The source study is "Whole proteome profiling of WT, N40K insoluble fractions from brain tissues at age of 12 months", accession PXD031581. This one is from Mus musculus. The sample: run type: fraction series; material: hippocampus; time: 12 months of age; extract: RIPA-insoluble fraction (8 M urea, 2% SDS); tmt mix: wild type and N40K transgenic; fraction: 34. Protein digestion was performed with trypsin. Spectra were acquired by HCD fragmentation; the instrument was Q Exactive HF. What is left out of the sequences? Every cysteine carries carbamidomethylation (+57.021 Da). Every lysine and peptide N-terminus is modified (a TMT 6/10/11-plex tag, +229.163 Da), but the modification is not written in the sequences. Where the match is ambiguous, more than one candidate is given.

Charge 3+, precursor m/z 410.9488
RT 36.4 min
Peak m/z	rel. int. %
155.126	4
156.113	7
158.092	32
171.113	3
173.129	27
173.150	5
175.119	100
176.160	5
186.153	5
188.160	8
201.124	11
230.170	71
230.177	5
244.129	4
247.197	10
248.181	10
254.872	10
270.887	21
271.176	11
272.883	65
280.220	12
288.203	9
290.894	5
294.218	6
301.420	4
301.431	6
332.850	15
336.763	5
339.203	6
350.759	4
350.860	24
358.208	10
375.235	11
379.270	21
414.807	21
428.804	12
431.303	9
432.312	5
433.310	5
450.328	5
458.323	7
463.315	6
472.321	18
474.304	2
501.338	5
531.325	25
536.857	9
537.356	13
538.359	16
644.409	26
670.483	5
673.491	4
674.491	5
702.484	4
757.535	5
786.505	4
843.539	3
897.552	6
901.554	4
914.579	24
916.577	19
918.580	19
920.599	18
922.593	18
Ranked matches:
1) KLGVSIR (confident)
Error: +1.6 ppm
Matched intensity: 43%
Bond coverage: 6 of 6
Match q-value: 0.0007
Residues whose order the peaks leave open: none
Peak annotations: y1-NH3 at 158.092, y1 at 175.119, cleaved tag at 230.170, internal GVS at 244.129, y2-NH3 at 271.176, y2 at 288.203, b1²⁺ at 294.218, b2²⁺ at 350.759, y3-NH3 at 358.208, y3 at 375.235, b3²⁺ at 379.270, b4²⁺ at 428.804, b5-H2O²⁺ at 463.315, b5²⁺ at 472.321, y4 at 474.304, y5 at 531.325, y6 at 644.409, b3 at 757.535